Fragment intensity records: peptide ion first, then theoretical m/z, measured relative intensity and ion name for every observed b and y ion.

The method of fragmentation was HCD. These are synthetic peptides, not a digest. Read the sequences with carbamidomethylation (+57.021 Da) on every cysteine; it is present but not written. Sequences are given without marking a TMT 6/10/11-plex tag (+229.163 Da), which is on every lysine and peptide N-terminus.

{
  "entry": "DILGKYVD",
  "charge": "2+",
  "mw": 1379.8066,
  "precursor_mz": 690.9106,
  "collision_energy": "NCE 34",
  "peaks": {"574.858": [100, "b6²⁺"], "624.392": [100, "b7²⁺"], "345.197": [73, "b1"], "493.326": [46, "b5²⁺"], "458.281": [44, "b2"], "571.365": [35, "b3"], "810.456": [34, "y5"], "923.540": [30, "y6"], "1036.624": [19, "y7"], "628.387": [10, "b4"], "753.434": [7, "y4"]}
}

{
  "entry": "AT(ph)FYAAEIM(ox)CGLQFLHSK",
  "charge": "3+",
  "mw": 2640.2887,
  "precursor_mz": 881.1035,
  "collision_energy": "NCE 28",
  "peaks": {"600.367": [100, "y3"], "854.442": [100, "y12²⁺"], "463.308": [69, "y2"], "713.451": [39, "y4"], "300.687": [38, "y3²⁺"], "376.276": [37, "y1"], "482.221": [35, "b2"], "1176.554": [33, "b8"], "1080.545": [28, "y16²⁺"], "1063.470": [26, "b7"], "789.920": [18, "y11²⁺"], "792.353": [18, "b4"], "494.793": [17, "y6²⁺"], "659.861": [17, "y9²⁺"], "988.578": [17, "y6"], "733.378": [16, "y10²⁺"], "430.763": [15, "y5²⁺"], "863.390": [15, "b5"], "1007.010": [15, "y15²⁺"], "934.427": [14, "b6"], "579.845": [13, "y8²⁺"], "301.207": [12, "b1"], "889.960": [12, "y13²⁺"], "357.229": [10, "y4²⁺"], "551.335": [9, "y7²⁺"]}
}

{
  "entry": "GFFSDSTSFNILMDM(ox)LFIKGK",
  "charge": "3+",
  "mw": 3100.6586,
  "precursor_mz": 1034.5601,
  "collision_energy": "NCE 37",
  "peaks": {"783.387": [100, "b5"], "1319.611": [82, "b10"], "433.297": [61, "y2"], "790.555": [61, "y3"], "1058.499": [52, "b8"], "1050.708": [50, "y5"], "376.276": [39, "y1"], "903.639": [38, "y4"], "971.467": [38, "b7"], "870.419": [33, "b6"], "434.260": [30, "b2"], "581.328": [29, "b3"], "1205.568": [27, "b9"], "1432.695": [27, "b11"], "287.192": [25, "b1"], "525.857": [22, "y5²⁺"], "668.361": [18, "b4"], "1163.792": [17, "y6"], "452.323": [13, "y4²⁺"], "395.781": [12, "y3²⁺"], "1545.779": [12, "b12"], "1791.846": [10, "b14"], "655.917": [9, "y7²⁺"], "1425.854": [5, "y8"], "713.431": [4, "y8²⁺"], "835.493": [3, "y10²⁺"], "1556.894": [3, "y9"]}
}